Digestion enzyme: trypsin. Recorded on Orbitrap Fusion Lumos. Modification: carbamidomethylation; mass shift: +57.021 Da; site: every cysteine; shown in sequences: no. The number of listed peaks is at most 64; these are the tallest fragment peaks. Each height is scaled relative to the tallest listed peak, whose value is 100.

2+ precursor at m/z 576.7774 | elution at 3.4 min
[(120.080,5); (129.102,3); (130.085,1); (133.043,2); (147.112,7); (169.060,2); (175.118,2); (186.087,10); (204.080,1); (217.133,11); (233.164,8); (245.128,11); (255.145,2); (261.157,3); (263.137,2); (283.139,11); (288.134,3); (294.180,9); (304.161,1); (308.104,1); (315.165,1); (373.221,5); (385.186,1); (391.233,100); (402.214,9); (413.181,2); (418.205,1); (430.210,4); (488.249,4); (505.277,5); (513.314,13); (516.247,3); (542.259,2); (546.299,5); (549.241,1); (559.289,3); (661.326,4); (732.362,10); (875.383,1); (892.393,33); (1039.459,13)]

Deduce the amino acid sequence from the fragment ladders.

The precursor m/z of 576.7774 at charge 2+ translates to a neutral mass of 1151.540 Da.

y ladder from the C-terminus, baseline water + proton = 19.018:
y1 175.118: +156.100 = R
y2 304.161: +129.043 = E
y3 418.205: +114.044 = N
y4 546.299: +128.094 = K
y5 661.326: +115.027 = D
y6 732.362: +71.036 = A
y7 892.393: +160.031 = C(+57.02)
y8 1039.459: +147.066 = F
Final y -> MH+: 113.09 = L/I

LFCADKNER is the matched peptide, and its calculated mass is 1151.539 Da. The ladders do not distinguish L from I.

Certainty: 0.99
Fragment ions: {"y1": 175.118, "y2": 304.161, "y3": 418.205, "y4": 546.299, "y5": 661.326, "y6": 732.362, "y7": 892.393, "y8": 1039.459, "b2": 261.157, "a2": 233.164, "ADK internal": 315.165, "Imm-F": 120.080, "Imm-C(cam)": 133.043}